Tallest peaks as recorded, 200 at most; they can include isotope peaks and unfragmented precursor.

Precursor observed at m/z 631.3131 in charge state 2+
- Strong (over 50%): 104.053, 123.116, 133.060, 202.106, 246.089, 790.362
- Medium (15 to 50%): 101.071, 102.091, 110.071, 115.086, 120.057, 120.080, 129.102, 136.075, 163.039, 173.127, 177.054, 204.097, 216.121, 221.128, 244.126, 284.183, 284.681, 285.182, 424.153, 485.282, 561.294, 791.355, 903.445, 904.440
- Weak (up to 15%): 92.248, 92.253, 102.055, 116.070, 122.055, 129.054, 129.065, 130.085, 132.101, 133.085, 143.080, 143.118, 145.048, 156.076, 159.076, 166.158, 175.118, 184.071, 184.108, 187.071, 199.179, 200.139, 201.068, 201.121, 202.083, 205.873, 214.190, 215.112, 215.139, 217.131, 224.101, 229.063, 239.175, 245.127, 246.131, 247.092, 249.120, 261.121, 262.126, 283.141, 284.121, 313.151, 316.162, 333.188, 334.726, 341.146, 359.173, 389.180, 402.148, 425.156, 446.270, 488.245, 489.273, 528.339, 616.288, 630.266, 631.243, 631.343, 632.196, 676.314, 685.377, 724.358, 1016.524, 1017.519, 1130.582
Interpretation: MNIINDDITGR
Chance of being right: 99%
Other possibilities: none close
Modified residues: none
Elemental formula: C51H88N16O19S
Monoisotopic mass: 1260.6132 Da
Order not fixed by the main ion series: T9-G10
Peak identities: 104.053 -> imm. M, 175.118 -> y1, 215.112 -> y2-NH3, 229.063 -> b2-NH3, 246.089 -> b2, 247.092 -> b2 isotope, 316.162 -> y3-NH3, 333.188 -> y3, 359.173 -> b3, 446.270 -> y4, 561.294 -> y5, 676.314 -> y6, 790.362 -> y7, 903.445 -> y8, 1016.524 -> y9, 1017.519 -> y9 isotope, 1130.582 -> y10

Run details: Digestion protease: trypsin. Fragmentation method: HCD.